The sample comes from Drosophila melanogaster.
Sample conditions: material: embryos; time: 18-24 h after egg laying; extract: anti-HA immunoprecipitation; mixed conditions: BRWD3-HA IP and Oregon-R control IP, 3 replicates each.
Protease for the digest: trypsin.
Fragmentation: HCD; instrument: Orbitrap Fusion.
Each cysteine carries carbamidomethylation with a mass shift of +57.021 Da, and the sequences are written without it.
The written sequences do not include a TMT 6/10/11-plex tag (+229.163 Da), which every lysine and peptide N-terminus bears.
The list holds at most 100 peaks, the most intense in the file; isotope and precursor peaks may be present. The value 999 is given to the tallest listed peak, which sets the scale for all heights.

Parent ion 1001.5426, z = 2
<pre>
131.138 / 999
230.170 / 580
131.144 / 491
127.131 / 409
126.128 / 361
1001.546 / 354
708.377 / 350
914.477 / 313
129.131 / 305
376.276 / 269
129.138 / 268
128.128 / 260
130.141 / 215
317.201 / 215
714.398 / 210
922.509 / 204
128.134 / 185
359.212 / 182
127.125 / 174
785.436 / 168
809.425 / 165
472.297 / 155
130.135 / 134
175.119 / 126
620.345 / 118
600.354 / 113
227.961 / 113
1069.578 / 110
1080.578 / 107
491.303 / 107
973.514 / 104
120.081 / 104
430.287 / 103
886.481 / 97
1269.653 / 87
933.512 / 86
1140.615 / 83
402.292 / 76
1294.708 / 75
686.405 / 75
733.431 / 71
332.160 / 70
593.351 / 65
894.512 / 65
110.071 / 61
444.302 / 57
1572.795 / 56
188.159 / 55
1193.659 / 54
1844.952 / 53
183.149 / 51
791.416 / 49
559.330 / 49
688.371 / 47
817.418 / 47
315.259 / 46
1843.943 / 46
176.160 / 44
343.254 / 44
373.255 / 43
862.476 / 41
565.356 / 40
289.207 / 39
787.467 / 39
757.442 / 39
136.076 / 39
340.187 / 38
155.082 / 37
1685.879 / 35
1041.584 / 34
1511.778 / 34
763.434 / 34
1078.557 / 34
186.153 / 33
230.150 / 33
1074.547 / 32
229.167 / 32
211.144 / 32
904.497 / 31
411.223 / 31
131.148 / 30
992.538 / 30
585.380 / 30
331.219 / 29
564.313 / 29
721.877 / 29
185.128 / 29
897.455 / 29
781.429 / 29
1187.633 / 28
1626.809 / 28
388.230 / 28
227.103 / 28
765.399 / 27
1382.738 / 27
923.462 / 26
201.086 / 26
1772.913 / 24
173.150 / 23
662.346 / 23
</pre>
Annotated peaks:
immonium F	120.081
tag reporter	126.128
tag reporter	127.125
tag reporter	127.131
tag reporter	128.128
tag reporter	128.134
tag reporter	129.131
tag reporter	129.138
tag reporter	130.135
tag reporter	130.141
tag reporter	131.138
tag reporter	131.144
tag reporter	131.148
immonium Y	136.076
AE internal	201.086
intact tag	230.170
a1	289.207
b1	317.201
y1	376.276
a2	402.292
b2	430.287
y2	491.303
a3	565.356
b3	593.351
y3	620.345
b4	708.377
y4	733.431
a5	781.429
b5-H2O	791.416
b5	809.425
y5	862.476
a6	894.512
b6-H2O	904.497
b6	922.509
y6	933.512
p-H2O++	992.538
p++	1001.546
a7	1041.584
b7	1069.578
y7	1080.578
b8	1140.615
y8	1193.659
b9	1269.653
y9	1294.708
b10	1382.738
b11	1511.778
y11	1572.795
b12	1626.809
y12	1685.879
Interpretation: SIYDTLFAEIEDK (prob. 0.99)
Mods: only the fixed ones; Chemical formula: C86[13C]8H146N16[15N]2O29; Calculated mass: 2001.0712 Da; Matched intensity: 71%; Bonds covered: 12 of 12; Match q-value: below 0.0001; Protein: Glucose-methanol-choline oxidoreductase N-terminal domain-containing protein (Dmel\CG9521, Q9VY10); Position in protein: 439-451; Residues whose order the peaks leave open: none